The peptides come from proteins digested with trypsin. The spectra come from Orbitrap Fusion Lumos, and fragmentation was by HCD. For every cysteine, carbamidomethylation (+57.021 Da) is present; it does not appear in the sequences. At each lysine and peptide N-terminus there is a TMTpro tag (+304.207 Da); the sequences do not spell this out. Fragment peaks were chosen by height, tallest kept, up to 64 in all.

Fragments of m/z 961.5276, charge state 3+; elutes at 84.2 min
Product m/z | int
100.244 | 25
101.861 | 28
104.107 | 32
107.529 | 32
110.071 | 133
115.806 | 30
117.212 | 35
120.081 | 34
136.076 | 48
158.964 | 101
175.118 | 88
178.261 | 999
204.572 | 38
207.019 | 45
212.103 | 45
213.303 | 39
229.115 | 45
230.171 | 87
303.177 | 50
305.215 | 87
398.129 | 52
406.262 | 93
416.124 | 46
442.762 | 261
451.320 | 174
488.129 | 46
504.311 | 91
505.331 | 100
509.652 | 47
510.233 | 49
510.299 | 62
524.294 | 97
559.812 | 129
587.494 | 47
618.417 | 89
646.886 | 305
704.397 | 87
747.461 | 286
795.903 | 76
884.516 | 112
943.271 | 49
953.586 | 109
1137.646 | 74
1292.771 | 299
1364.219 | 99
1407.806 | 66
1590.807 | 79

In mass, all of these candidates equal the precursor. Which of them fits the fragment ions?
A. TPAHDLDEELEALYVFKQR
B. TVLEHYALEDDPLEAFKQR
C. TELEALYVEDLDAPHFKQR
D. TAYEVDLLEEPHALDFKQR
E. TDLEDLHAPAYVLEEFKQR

B.

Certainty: confident
Fragment annotation: 110.071 [imm H], 120.081 [imm F], 136.076 [imm Y], 175.118 [y1], 303.177 [y2], 305.215 [whole tag], 406.262 [b1], 442.762 [b5++], 505.331 [b2], 524.294 [b6++], 559.812 [b7++], 618.417 [b3], 646.886 [y8++], 704.397 [y9++], 747.461 [b4], 795.903 [b11++], 884.516 [b5], 953.586 [y5], 1292.771 [y8], 1407.806 [y9], 1590.807 [b11]